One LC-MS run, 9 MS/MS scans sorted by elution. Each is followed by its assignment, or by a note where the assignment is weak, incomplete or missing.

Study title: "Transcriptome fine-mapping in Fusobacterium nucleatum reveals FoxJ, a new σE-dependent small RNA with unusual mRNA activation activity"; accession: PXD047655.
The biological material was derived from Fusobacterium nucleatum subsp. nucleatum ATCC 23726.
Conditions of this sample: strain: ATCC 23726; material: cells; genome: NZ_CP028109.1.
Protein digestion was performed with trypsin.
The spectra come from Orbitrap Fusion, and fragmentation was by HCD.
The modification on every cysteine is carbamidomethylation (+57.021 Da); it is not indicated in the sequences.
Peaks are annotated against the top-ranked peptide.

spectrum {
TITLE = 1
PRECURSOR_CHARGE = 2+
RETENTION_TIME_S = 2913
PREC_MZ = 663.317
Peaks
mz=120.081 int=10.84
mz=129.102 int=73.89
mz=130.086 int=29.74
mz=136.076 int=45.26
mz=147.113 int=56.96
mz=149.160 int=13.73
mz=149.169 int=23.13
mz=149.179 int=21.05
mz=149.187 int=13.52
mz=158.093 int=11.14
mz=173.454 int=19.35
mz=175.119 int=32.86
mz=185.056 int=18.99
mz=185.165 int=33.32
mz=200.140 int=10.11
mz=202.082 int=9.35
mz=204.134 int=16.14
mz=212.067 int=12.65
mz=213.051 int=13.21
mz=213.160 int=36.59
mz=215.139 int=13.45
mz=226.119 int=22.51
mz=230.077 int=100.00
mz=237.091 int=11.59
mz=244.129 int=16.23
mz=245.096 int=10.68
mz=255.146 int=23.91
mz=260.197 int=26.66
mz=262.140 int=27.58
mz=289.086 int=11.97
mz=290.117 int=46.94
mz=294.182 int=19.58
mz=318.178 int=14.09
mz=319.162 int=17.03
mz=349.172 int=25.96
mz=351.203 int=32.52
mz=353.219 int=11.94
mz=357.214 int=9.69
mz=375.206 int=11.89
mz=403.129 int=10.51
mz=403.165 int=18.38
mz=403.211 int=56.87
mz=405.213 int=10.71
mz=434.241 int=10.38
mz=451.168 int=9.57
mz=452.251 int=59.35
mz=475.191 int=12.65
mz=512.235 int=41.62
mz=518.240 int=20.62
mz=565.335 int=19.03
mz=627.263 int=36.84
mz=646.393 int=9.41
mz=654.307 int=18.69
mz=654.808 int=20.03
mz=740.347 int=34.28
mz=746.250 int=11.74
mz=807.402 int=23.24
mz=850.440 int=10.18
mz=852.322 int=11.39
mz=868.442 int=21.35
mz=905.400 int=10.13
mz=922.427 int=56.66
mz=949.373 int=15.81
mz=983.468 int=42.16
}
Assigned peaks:
147.11: y1
262.14: y2
349.17: y3
512.24: y4
627.26: y5
740.35: y6
868.44: y7
983.47: y8
230.08: b2
129.10: y1-H2O
130.09: y1-NH3
244.13: y2-H2O
212.07: b2-H2O
213.05: b2-NH3
202.08: a2
654.31: p-H2O++
654.81: p-NH3++
357.21: internal IDK
136.08: imm. Y
Suggested sequence: N(+0.98)NIDKIDYSDK
Confidence: 50%
Could also be: NN(+0.98)IDKIDYSDK (confidence 50%)
Positional isomers that this scan does not fully resolve.
Precursor neutral mass: 1324.619 Da

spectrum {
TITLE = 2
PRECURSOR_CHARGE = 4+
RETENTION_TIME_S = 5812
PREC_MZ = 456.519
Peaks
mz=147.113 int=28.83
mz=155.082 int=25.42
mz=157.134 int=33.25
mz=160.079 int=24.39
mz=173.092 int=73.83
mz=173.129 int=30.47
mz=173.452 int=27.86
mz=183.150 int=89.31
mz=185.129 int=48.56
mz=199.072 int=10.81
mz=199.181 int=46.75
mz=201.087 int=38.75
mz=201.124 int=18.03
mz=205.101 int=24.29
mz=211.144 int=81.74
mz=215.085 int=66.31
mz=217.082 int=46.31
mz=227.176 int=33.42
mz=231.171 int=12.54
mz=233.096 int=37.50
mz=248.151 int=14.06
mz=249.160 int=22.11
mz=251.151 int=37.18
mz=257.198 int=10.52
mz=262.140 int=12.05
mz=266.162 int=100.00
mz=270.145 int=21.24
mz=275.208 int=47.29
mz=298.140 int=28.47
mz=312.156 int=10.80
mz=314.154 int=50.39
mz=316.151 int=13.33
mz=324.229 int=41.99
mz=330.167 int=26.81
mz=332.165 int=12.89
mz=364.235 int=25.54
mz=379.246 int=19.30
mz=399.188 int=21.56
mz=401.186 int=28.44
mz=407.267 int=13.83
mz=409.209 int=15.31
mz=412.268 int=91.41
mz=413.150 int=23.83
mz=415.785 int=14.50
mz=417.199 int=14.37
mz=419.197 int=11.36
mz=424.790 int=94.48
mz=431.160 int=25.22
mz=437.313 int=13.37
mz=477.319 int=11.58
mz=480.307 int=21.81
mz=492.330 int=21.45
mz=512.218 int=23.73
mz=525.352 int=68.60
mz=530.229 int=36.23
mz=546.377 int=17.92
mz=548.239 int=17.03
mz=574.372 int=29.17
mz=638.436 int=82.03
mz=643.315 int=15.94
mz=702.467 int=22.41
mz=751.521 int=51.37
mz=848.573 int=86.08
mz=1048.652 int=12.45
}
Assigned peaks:
147.11: y1
275.21: y2
412.27: y3
525.35: y4
638.44: y5
751.52: y6
848.57: y7
424.79: y7++
1048.65: y9
233.10: b2
332.17: b3
419.20: b4
548.24: b5
257.20: y2-H2O
480.31: y8-H2O++
215.09: b2-H2O
314.15: b3-H2O
401.19: b4-H2O
530.23: b5-H2O
643.32: b6-H2O
205.10: a2
157.13: internal IA-CO
173.09: internal AE-CO
173.13: internal TV-CO
183.15: internal PL-CO
185.13: internal IA
199.07: internal SE-H2O
199.18: internal II-CO
201.09: internal AE
201.12: internal TV
211.14: internal PL
217.08: internal SE
227.18: internal II
251.15: internal IH
266.16: internal HK
298.14: internal AEP
312.16: internal SEI-H2O
316.15: internal VSE
324.23: internal PLI
330.17: internal SEI
364.24: internal IIH
379.25: internal IHK
417.20: internal TVSE
437.31: internal PLII
477.32: internal LIIH
492.33: internal IIHK
574.37: internal PLIIH
702.47: internal PLIIHK
Suggested sequence: MTVSEIIAEPLIIHKK at M+1
Confidence: 99%
Precursor neutral mass: 1822.047 Da (M+1 peak) | Stretches of unproven order: M1-T2, A8-E9

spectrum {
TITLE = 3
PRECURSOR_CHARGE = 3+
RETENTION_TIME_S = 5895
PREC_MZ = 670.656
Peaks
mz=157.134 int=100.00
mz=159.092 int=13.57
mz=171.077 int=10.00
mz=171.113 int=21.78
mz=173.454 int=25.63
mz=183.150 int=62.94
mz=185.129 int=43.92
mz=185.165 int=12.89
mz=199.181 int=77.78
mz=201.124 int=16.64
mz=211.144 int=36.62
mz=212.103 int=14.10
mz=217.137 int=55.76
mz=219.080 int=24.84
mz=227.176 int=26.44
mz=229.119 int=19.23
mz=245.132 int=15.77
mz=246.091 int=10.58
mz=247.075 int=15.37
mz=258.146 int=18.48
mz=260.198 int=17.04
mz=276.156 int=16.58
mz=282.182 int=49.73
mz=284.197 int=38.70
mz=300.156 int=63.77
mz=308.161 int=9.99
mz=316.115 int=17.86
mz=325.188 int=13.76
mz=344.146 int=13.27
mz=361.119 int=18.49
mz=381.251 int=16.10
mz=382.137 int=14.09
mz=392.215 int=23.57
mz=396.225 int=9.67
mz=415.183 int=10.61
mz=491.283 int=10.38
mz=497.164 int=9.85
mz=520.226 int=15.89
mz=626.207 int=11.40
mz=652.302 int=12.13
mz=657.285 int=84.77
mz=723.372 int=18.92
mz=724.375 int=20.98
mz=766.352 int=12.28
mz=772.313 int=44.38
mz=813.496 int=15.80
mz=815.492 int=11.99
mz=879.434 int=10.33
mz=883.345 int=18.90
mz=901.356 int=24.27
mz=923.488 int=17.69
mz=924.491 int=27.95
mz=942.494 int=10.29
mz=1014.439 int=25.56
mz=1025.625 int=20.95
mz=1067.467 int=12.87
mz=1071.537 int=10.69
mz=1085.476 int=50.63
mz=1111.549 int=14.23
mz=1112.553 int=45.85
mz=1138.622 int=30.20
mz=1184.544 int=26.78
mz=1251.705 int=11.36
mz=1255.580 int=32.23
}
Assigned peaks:
276.16: y2
520.23: y4
657.29: y5
772.31: y6
901.36: y7
1014.44: y8
1085.48: y9
1184.54: y10
1255.58: y11
185.13: b2
300.16: b3
258.15: y2-H2O
883.35: y7-H2O
1067.47: y9-H2O
157.13: a2
282.18: internal PIA
284.20: internal IAV
325.19: internal NPI
361.12: internal DMN
381.25: internal PIAV
382.14: internal EN(+0.98)H
396.23: internal NPIA
497.16: internal N(+0.98)HED
Suggested sequence: ALDMNPIAVALEN(+0.98)HEDEK
Confidence: 99%
Precursor neutral mass: 2008.946 Da | Stretches of unproven order: A1-L2, M4-I7, E15-D16, E17-K18

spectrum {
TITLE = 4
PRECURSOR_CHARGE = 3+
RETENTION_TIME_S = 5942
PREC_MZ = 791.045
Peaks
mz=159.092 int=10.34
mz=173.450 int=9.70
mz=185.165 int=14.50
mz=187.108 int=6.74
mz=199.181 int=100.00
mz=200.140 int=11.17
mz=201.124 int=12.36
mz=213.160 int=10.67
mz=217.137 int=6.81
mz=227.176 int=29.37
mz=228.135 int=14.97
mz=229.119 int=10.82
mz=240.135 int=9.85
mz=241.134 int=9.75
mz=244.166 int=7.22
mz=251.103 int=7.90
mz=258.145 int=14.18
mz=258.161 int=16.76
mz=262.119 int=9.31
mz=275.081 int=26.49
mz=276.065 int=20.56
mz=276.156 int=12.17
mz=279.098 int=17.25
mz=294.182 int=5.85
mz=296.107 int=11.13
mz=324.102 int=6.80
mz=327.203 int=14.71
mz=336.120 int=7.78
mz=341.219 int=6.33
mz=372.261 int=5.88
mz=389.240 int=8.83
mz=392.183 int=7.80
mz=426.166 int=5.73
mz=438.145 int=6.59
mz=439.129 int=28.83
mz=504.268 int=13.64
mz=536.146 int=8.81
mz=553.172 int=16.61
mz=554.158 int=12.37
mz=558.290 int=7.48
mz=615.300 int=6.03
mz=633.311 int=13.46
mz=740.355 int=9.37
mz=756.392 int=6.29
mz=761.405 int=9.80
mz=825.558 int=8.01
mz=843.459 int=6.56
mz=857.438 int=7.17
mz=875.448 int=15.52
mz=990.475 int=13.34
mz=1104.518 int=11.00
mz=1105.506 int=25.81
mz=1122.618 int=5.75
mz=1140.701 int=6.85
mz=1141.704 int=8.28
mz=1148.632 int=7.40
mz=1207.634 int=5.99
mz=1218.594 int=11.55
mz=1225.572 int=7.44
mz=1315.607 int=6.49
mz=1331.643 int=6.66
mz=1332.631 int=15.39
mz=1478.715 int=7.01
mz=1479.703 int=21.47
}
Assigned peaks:
276.16: y2
389.24: y3
504.27: y4
633.31: y5
761.41: y6
875.45: y7
990.48: y8
1105.51: y9
1218.59: y10
1332.63: y11
1479.70: y12
740.36: y12++
227.18: b2
341.22: b3
258.15: y2-H2O
615.30: y5-H2O
857.44: y7-H2O
1315.61: y11-NH3
199.18: a2
200.14: internal IN-CO
201.12: internal DI-CO
228.14: internal IN
229.12: internal DI
251.10: internal YD-CO
262.12: internal FN
275.08: internal NC
279.10: internal YD
296.11: internal CY-CO
324.10: internal CY
392.18: internal YDI
438.15: internal NCY
439.13: internal CYD
553.17: internal NCYD
Suggested sequence: LINCYDIFNLN(+0.98)DNKEDIEK
Confidence: 95%
Precursor neutral mass: 2370.113 Da | Stretches of unproven order: C4-I7, E18-K19

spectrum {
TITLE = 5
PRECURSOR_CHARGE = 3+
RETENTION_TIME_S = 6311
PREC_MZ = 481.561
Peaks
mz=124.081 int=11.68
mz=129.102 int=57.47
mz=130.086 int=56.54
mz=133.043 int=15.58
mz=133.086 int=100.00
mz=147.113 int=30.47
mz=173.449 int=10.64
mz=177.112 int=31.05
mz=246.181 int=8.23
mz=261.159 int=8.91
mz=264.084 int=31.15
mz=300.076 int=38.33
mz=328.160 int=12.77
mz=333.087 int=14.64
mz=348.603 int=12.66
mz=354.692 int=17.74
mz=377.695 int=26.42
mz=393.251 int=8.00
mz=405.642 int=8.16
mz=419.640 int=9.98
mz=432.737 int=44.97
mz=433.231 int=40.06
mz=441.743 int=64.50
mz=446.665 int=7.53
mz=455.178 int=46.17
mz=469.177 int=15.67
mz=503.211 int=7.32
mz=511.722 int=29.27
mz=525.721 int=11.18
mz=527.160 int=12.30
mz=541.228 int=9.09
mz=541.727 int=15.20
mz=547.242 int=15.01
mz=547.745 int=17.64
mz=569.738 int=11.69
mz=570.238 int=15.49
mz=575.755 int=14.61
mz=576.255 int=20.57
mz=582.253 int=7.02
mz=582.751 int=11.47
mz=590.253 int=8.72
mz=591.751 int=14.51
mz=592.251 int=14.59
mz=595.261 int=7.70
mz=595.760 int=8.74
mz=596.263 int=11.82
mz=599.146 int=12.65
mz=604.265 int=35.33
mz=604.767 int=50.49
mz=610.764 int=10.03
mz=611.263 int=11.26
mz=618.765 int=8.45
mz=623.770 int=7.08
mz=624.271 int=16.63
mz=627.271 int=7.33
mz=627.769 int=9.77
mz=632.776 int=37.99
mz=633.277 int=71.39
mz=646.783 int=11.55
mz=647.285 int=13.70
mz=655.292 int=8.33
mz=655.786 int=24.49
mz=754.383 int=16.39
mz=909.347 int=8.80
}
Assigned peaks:
147.11: y1
246.18: y2
393.25: y3
333.09: b3
599.15: b5
129.10: y1-H2O
130.09: y1-NH3
133.04: a1
Suggested sequence: CGDIDPAAVLFVK with a calcium ion in place of two protons (+37.947 Da); the site is not settled
Confidence: 40%
Precursor neutral mass: 1441.661 Da

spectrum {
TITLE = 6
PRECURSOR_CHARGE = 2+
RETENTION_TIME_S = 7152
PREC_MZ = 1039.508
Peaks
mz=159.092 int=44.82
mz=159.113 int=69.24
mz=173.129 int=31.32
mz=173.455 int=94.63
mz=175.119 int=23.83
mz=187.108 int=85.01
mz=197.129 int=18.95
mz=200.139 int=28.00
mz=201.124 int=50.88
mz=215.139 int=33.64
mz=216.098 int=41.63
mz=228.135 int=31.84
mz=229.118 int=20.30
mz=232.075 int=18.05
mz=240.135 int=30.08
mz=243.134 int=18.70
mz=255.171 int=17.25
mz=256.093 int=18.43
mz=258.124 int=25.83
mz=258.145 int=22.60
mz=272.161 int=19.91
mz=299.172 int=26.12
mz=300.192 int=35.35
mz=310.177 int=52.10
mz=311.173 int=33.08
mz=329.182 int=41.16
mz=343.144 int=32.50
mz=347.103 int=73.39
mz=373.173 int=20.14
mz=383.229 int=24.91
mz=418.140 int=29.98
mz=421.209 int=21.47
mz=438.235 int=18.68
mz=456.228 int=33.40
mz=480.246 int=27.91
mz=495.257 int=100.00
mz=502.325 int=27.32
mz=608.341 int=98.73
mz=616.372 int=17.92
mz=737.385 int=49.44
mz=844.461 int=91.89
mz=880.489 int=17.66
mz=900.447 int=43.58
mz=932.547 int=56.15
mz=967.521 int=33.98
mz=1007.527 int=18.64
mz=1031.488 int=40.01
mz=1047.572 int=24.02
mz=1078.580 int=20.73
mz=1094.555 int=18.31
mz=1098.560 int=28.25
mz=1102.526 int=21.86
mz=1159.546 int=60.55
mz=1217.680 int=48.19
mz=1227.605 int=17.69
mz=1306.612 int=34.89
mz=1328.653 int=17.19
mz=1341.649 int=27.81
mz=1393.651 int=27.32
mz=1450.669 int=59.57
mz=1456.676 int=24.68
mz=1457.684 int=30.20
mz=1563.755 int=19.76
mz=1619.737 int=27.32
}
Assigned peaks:
310.18: y2
438.24: y3
495.26: y4
608.34: y5
737.39: y6
900.45: y7
1031.49: y8
1102.53: y9
1159.55: y10
1306.61: y11
1393.65: y12
1450.67: y13
1563.76: y14
187.11: b2
300.19: b3
1341.65: b13
421.21: y3-NH3
383.23: b4-H2O
159.11: a2
240.14: internal LGS-H2O
258.15: internal LGS
299.17: internal LGQ
311.17: internal LTN-H2O
329.18: internal LTN
Suggested sequence: SVLTNLGSFGAMYELGQYK
Confidence: 90%
Precursor neutral mass: 2077.001 Da | Stretches of unproven order: S1-V2, T4-N5, Y18-K19

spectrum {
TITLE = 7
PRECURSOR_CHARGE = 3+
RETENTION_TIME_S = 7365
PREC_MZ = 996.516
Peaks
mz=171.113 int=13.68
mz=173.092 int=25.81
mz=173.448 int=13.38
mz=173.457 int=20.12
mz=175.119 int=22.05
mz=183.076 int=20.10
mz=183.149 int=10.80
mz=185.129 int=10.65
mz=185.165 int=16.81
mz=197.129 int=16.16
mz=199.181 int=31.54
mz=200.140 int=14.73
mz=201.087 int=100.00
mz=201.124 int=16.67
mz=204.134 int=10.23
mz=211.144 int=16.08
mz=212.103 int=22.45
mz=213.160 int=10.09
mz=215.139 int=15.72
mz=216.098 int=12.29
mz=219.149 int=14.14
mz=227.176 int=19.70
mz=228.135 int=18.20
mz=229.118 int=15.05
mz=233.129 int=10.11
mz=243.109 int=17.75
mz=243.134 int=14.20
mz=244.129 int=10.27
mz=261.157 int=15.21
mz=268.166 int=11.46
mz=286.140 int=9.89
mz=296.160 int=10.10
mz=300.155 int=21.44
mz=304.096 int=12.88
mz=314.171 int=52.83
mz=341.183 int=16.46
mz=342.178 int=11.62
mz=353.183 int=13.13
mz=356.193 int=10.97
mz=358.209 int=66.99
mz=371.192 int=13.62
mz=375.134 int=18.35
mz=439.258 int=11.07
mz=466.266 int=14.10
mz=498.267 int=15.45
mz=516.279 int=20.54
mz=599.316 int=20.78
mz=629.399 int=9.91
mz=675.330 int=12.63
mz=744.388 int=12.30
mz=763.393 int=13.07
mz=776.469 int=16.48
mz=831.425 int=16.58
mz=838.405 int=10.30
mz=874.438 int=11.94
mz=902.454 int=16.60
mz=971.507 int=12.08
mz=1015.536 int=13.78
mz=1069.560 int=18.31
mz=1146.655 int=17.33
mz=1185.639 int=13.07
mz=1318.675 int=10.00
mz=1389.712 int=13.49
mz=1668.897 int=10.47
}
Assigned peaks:
261.16: y2
358.21: y3
516.28: y5
744.39: y7
201.09: b2
314.17: b3
244.13: y2-NH3
341.18: y3-NH3
498.27: y5-H2O
1069.56: y10-CH4SO
183.08: b2-H2O
296.16: b3-H2O
466.27: b5-H2O
173.09: a2
286.14: internal LDG
300.16: internal DAL
304.10: internal GMD
342.18: internal NQV
356.19: internal LNQ
375.13: internal GMDA
Suggested sequence: EALLGMDALNQVEIDKIM(+15.99)LELDGTPNK at M+1
Confidence: 45%
Could also be: EALLGM(+15.99)DALNQVEIDKIMLELDGTPNK at M+1 (confidence 10%)
Positional isomers that this scan does not fully resolve.
Precursor neutral mass: 2986.526 Da (M+1 peak)

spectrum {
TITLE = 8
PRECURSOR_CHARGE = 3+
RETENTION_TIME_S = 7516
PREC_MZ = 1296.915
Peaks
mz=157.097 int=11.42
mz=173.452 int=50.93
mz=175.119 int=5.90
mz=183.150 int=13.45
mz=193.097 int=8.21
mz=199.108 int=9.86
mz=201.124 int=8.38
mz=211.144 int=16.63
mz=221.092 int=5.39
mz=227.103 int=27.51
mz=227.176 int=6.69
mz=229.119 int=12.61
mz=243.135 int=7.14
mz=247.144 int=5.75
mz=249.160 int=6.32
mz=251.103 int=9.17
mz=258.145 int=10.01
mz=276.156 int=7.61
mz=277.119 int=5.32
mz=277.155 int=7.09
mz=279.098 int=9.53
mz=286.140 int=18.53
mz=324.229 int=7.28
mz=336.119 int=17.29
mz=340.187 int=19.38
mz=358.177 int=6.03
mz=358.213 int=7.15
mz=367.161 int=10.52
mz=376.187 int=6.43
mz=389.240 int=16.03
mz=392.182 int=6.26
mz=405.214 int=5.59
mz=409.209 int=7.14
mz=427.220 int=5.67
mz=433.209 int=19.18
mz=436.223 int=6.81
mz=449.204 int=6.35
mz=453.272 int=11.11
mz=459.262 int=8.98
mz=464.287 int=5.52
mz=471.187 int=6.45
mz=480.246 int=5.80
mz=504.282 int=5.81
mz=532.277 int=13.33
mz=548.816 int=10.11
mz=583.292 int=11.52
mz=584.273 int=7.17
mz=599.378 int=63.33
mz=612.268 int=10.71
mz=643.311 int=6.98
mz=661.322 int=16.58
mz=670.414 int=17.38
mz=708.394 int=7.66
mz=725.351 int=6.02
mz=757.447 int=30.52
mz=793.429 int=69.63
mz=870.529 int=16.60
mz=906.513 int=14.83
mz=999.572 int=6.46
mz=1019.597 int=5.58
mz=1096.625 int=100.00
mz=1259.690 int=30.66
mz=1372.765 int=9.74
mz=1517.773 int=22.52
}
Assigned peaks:
276.16: y2
389.24: y3
599.38: y5
670.41: y6
757.45: y7
870.53: y8
999.57: y9
1096.63: y10
548.82: y10++
1259.69: y11
1372.77: y12
157.10: b2
286.14: b3
433.21: b4
532.28: b5
661.32: b6
643.31: b6-H2O
258.15: a3
405.21: a4
504.28: a5
183.15: internal PI-CO
199.11: internal PE-CO
201.12: internal SL
211.14: internal PI
227.10: internal PE
227.18: internal LL
229.12: internal VE
243.14: internal EI
247.14: internal FV
249.16: internal LY-CO
251.10: internal SY
277.12: internal EF
277.16: internal LY
324.23: internal PIL
340.19: internal PEI
358.18: internal VEF-H2O
376.19: internal VEF
427.22: internal PEIS
453.27: internal PILE
Suggested sequence: GVEFVEM(+15.99)NDCDNCCGFGGSYSLLYPEISAPILEK at M+2
Confidence: 80%
Could also be: GVEFVEM(+15.99)N(+0.98)DCDNCCGFGGSYSLLYPEISAPILEK at M+1 (confidence 5%)
The extra dalton could be deamidation or an isotope peak.
Precursor neutral mass: 3887.723 Da (M+2 peak)

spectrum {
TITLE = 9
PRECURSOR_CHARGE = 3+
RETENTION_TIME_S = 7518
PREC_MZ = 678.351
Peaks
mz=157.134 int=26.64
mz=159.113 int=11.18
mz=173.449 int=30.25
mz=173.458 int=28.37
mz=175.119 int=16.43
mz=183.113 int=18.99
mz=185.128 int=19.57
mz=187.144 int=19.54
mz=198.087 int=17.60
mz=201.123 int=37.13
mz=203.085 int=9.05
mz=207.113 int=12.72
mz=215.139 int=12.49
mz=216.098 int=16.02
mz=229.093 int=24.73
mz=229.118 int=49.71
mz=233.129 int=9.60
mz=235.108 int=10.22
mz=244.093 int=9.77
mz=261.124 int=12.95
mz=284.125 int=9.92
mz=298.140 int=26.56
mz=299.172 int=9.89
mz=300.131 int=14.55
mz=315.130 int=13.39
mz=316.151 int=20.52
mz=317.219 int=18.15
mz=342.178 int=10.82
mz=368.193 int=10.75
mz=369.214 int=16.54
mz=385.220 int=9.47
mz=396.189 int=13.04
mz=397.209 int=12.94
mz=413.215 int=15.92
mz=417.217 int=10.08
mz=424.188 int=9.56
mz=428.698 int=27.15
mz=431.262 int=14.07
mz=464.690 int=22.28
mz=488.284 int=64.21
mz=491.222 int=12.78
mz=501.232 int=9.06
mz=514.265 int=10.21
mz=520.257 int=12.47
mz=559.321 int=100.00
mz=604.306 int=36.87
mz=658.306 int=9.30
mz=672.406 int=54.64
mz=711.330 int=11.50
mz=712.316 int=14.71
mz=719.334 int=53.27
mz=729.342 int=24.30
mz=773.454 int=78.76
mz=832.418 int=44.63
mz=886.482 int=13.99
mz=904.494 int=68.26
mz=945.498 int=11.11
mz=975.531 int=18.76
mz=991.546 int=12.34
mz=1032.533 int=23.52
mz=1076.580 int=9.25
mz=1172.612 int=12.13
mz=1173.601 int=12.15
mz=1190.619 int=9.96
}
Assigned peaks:
317.22: y3
159.11: y3++
431.26: y4
488.28: y5
559.32: y6
672.41: y7
773.45: y8
904.49: y9
975.53: y10
1076.58: y11
1190.62: y12
229.12: b2
316.15: b3
658.31: b6
729.34: b7
886.48: y9-H2O
1172.61: y12-H2O
1173.60: y12-NH3
298.14: b3-H2O
397.21: b4-H2O
711.33: b7-H2O
712.32: b7-NH3
201.12: a2
157.13: internal AL-CO
185.13: internal AL
187.14: internal TL-CO
198.09: internal NT-H2O
203.09: internal AM
215.14: internal TL
216.10: internal NT
229.09: internal GNG
244.09: internal EN
299.17: internal NAL
300.13: internal AGNG
315.13: internal ENA
342.18: internal GNGI
413.22: internal NALN
417.22: internal AMTL
Suggested sequence: LDSVENALNTAMTLAGNGIK at M+1
Confidence: 50%
Could also be: LDSVENAINTAMTLAGNGIK at M+1 (confidence 50%)
Leucine and isoleucine cannot be told apart here.
Precursor neutral mass: 2032.031 Da (M+1 peak)